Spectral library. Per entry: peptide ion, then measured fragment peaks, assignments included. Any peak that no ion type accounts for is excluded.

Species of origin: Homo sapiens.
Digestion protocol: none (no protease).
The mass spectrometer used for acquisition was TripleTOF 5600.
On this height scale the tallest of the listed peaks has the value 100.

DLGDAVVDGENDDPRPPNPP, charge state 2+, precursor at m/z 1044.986
201.123 : 13 "a2"
213.121 : 34 "y2"
229.123 : 11 "b2"
286.135 : 12 "b3"
309.156 : 12 "y3-H2O"
407.189 : 20 "y4-NH3"
454.192 : 10 "b5-H2O"
472.210 : 14 "b5"
521.277 : 34 "y5"
543.285 : 10 "a6"
571.273 : 10 "b6"
677.358 : 16 "y6"
774.421 : 100 "y7"
1304.621 : 21 "y12"
1419.653 : 15 "y13"
Assignment confidence: 99%

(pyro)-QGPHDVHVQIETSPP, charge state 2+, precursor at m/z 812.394
213.120 : 100 "y2"
300.155 : 8 "y3"
491.233 : 8 "b9^2+"
518.195 : 13 "b5"
530.251 : 4 "y5"
547.781 : 11 "b10^2+"
617.267 : 8 "b6"
697.344 : 4 "b13-H2O^2+"
726.346 : 8 "a7"
745.860 : 5 "b14-H2O^2+"
754.339 : 20 "b7"
754.367 : 7 "y7-NH3"
853.413 : 17 "b8"
853.435 : 10 "y8-NH3"
981.456 : 11 "b9"
1094.577 : 4 "b10"
1223.606 : 7 "b11"
1306.616 : 8 "b12-H2O"
1324.610 : 8 "b12"
1393.655 : 6 "b13-H2O"
1411.673 : 28 "b13"
Assignment confidence: 99%

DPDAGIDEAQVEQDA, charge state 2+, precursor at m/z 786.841
310.105 : 18 "b3-H2O"
316.115 : 24 "y3-NH3"
399.142 : 25 "b4"
541.265 : 26 "a6"
551.253 : 26 "b6-H2O"
569.264 : 66 "b6"
684.269 : 21 "b7"
813.350 : 79 "b8"
986.409 : 23 "y9-H2O"
1012.435 : 100 "b10"
1111.496 : 71 "b11"
1240.523 : 33 "b12"
1245.587 : 17 "y12"
1360.647 : 17 "y13"
1368.592 : 17 "b13"
Assignment confidence: 99%

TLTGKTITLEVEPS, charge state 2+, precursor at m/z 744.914
203.100 : 100 "y2"
215.133 : 9 "b2"
332.135 : 10 "y3"
355.184 : 7 "b4-H2O"
483.299 : 7 "b5-H2O"
501.311 : 5 "b5"
579.335 : 7 "b11^2+"
602.363 : 9 "b6"
697.445 : 4 "b7-H2O"
715.423 : 17 "b7"
798.453 : 6 "b8-H2O"
816.492 : 10 "b8"
929.566 : 7 "b9"
1040.628 : 7 "b10-H2O"
1058.626 : 29 "b10"
1139.708 : 4 "b11-H2O"
1155.624 : 9 "y11-H2O"
1157.684 : 26 "b11"
1268.720 : 15 "b12-H2O"
1286.729 : 72 "b12"
Assignment confidence: 99%